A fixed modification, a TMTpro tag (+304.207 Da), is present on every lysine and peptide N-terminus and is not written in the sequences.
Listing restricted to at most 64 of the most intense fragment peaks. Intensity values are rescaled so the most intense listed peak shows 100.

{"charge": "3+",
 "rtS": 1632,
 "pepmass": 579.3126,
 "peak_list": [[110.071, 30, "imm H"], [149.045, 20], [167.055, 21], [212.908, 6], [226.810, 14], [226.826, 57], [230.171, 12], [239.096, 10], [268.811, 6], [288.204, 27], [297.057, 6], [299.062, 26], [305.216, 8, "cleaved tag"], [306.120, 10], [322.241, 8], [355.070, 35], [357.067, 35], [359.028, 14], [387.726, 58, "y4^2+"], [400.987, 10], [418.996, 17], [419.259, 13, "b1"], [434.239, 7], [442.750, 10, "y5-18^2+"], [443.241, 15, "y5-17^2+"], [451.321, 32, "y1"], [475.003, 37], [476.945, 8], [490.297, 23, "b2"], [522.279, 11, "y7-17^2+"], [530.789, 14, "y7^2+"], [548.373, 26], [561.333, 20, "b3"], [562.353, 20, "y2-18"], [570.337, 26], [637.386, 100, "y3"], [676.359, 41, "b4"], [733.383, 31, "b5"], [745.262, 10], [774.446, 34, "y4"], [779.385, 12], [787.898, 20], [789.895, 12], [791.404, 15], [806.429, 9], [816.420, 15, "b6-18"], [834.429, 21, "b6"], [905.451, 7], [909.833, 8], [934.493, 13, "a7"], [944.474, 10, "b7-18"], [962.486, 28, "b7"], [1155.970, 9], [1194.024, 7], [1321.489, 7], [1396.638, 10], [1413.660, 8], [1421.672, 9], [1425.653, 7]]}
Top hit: NAADGTQHGEK
Conf.: 99%
Modified residues: only the fixed ones | Monoisotopic mass: 1734.9146 Da | Observed mass: 1734.916 Da

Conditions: Digestion enzyme: trypsin. Mass spectrometer used: Orbitrap Fusion Lumos.